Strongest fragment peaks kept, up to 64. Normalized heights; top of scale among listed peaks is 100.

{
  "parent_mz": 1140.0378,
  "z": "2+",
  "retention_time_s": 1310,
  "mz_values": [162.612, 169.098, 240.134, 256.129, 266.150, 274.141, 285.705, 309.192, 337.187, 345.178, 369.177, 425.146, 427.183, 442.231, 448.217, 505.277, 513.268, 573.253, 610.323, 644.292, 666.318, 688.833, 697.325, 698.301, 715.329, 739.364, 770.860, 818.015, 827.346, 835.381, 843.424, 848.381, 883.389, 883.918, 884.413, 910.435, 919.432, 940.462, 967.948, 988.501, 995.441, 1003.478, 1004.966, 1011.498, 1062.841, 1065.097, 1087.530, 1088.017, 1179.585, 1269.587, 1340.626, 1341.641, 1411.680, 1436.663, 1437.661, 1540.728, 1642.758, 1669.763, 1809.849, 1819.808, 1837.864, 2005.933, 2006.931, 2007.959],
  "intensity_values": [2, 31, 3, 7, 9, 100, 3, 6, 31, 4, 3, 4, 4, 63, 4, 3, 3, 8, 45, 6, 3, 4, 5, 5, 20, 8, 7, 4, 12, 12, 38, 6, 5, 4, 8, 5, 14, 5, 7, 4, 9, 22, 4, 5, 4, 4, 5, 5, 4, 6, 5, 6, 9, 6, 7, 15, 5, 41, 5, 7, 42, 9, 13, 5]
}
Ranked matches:
* KEEGEAAKPAEEAAEEPAPAPAS (confident)
Molecular formula: C96H151N25O39
Calculated monoisotopic mass: 2278.0601 Da
Mass error: +0.4 ppm
Matched intensity: 86%
Bond coverage: 16 of 22
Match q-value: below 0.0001
Protein: 14-3-3 domain-containing protein (FUG_LOCUS257635, A0A4E9ECY4)
Observed mass: 2278.061 Da
Order not shown by the fragments: K1-E5, P21-A22
Fragment assignments: 274.141 y3, 345.178 y4, 442.231 y5, 513.268 y6, 610.323 y7, 739.364 y8, 1436.663 y15, 573.253 b5, 644.292 b6, 715.329 b7, 843.424 b8, 940.462 b9, 1011.498 b10, 1269.587 b12, 1340.626 b13, 1411.680 b14, 1540.728 b15, 770.860 b15++, 1669.763 b16, 835.381 b16++, 883.918 b17++, 1837.864 b18, 919.432 b18++, 967.948 b19++, 2005.933 b20, 1003.478 b20++, 1087.530 b22++, 256.129 y3-H2O, 240.134 b2-H2O, 369.177 b3-H2O, 427.183 b4-NH3, 697.325 b7-H2O, 698.301 b7-NH3, 910.435 b18-H2O++, 1809.849 a18, 169.098 internal-PA, 266.150 internal-PAP, 337.187 internal-PAPA, 505.277 internal-PAPAPA, 884.413 b17++ M+1, 1341.641 b13 M+1, 1437.661 y15 M+1, 2006.931 b20 M+1

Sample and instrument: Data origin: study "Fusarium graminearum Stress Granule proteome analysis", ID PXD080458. The biological source of the sample is Fusarium graminearum. Recorded for this sample: extract: stress granule-enriched fraction. Enzyme used for proteolysis: trypsin. Instrument = Q Exactive.